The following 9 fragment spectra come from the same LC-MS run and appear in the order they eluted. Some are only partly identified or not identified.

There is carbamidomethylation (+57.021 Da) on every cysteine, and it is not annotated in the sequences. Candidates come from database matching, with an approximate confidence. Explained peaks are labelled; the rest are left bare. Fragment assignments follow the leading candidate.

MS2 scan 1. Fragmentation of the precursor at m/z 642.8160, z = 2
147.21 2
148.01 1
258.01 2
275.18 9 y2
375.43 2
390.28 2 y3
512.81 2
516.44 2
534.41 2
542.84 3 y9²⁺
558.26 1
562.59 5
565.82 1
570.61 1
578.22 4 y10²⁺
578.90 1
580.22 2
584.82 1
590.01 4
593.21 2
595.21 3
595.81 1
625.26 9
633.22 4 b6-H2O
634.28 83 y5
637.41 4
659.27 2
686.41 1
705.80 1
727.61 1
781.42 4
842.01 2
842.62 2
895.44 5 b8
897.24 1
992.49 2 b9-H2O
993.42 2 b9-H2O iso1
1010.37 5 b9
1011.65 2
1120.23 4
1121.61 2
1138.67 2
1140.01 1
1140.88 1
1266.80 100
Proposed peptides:
1. EAELHAEDDKK (very likely)
Calculated monoisotopic mass: 1283.5994 Da; Mass error: +14.1 ppm; Bonds covered: 5 of 10; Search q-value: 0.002; Organism: Desulfonema limicola

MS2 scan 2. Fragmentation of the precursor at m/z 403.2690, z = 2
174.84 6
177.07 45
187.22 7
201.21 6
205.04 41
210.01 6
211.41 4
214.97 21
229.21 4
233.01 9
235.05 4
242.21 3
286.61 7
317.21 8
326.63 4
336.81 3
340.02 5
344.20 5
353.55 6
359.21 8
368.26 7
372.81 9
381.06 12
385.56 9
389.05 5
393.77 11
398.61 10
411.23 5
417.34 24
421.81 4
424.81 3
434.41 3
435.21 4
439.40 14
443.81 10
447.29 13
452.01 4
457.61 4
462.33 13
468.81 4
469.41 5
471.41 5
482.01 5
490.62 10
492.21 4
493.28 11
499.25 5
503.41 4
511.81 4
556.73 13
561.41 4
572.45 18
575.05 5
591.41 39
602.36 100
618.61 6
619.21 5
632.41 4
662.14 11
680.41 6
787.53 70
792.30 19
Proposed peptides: no reliable match

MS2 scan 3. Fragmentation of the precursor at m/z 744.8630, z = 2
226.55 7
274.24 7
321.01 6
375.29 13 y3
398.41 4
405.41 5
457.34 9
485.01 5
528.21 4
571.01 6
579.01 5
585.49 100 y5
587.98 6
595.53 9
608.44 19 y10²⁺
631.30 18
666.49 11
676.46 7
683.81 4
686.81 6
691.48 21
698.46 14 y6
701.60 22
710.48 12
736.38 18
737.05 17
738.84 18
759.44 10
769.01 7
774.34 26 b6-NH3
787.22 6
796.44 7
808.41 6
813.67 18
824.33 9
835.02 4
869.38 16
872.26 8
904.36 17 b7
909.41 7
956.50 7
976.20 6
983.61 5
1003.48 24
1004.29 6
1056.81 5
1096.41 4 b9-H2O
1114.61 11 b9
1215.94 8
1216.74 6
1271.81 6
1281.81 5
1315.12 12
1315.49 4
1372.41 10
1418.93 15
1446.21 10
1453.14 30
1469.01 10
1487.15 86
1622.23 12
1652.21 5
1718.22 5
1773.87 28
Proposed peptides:
1. LCCENNLPLTVR (very likely)
Calculated monoisotopic mass: 1487.7225 Da; Mass error: -7.4 ppm; Bonds covered: 4 of 11; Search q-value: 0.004; Organism: Desulfonema limicola

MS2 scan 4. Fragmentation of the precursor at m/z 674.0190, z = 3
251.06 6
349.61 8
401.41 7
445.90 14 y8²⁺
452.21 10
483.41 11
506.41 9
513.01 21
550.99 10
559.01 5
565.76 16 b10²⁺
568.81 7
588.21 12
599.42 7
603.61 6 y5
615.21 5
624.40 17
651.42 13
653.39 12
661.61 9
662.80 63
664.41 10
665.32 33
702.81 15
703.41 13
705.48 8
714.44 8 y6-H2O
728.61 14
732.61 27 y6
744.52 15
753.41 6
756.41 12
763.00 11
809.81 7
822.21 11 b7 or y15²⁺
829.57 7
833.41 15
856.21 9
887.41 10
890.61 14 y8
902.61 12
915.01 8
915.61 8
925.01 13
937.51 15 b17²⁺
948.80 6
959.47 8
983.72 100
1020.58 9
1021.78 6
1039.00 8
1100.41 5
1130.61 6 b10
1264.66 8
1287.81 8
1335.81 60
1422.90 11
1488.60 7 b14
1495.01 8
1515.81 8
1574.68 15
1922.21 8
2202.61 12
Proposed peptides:
1. NDM[Oxidation]AFVKPPNSAEAKRTK (toss-up)

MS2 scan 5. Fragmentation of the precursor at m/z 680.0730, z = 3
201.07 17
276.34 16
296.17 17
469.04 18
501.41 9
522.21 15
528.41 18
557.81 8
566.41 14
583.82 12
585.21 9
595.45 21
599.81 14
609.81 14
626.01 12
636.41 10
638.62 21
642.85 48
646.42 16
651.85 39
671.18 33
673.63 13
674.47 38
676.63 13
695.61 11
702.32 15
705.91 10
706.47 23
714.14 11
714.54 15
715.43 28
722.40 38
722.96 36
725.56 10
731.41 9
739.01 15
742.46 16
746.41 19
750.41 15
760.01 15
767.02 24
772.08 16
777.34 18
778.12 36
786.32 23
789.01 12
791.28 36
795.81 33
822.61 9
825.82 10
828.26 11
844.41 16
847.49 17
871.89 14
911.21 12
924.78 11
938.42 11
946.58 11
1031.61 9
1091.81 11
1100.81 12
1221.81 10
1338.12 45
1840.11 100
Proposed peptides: unknown

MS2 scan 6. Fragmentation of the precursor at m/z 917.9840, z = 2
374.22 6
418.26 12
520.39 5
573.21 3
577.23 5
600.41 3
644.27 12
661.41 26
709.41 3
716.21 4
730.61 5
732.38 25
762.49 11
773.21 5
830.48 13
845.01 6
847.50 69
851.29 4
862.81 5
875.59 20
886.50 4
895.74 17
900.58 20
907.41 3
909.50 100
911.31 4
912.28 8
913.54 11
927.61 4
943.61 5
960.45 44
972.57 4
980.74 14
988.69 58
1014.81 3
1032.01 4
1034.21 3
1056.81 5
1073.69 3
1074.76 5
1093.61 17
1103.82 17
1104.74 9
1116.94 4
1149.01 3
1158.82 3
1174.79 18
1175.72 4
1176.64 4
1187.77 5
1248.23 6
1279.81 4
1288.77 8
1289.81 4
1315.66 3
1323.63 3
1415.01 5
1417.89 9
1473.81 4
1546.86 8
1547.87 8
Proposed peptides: unknown

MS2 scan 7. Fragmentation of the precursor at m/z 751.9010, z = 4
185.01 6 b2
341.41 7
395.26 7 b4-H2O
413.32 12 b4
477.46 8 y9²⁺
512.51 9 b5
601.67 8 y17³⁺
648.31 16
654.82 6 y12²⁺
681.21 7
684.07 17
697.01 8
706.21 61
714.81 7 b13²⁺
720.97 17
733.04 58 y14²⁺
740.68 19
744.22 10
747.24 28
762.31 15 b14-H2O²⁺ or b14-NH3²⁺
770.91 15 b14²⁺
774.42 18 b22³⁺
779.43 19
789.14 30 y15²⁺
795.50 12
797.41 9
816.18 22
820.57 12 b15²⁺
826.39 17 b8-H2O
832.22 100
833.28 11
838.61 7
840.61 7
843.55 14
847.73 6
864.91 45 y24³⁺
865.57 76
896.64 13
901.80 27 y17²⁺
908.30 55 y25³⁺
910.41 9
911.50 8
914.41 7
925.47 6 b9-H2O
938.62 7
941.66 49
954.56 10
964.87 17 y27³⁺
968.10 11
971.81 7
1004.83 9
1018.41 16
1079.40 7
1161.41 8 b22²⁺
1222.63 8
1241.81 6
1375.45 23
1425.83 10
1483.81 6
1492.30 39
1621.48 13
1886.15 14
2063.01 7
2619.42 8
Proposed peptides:
1. IAVEVCDGVFIHSLVGNLKPGDIPAEVR (near certain)
Calculated monoisotopic mass: 3003.5852 Da; Mass error: -3.4 ppm; Bonds covered: 12 of 27; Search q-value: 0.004; Organism: Desulfonema limicola

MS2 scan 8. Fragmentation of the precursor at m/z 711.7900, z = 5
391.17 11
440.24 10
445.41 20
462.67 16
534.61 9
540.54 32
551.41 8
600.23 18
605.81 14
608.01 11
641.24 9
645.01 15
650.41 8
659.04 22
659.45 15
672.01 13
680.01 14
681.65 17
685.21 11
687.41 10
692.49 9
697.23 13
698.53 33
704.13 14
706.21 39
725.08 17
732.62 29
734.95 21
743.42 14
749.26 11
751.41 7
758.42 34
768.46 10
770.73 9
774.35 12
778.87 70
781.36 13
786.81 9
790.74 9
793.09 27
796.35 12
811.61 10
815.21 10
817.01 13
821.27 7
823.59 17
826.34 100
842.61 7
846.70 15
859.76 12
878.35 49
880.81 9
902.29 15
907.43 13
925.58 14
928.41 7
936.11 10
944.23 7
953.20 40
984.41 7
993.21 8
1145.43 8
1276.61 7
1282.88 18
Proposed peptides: no reliable match

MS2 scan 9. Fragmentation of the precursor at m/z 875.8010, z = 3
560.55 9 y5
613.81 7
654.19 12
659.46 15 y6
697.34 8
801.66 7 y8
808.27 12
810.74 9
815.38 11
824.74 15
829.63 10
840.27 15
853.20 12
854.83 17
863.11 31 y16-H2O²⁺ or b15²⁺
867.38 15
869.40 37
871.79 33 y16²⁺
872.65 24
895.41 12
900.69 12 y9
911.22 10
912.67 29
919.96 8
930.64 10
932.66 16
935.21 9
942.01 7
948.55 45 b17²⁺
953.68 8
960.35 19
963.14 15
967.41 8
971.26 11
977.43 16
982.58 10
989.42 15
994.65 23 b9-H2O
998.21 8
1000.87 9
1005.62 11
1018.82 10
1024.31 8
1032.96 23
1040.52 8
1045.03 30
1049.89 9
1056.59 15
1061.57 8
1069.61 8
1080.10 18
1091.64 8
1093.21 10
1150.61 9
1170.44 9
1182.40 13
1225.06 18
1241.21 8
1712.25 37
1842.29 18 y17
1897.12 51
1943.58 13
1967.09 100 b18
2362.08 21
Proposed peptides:
1. EVVDPEDVEMLQDLIVAAVNDALK (toss-up)

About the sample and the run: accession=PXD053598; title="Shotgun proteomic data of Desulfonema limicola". Taxonomy: Desulfonema limicola str. Jadebusen. Proteogenomic study of substrate-dependent catabolic and regulatory networks in the sulfate-reducing family Desulfobacteraceae. This dataset covers shotgun proteomes (soluble fraction) of Desulfonema limicola grown anaerobically with different organic substrates, here butyrate and a fatty acid mix, in biological replicates. The sample: strain: Jadebusen; material: cells; extract: whole-cell urea/thiourea lysate, tryptic in-solution digest (shotgun). The peptides result from digestion with trypsin. The data come from Bruker Daltonics amaZon series. Expect fragment mass errors of up to 0.5 m/z.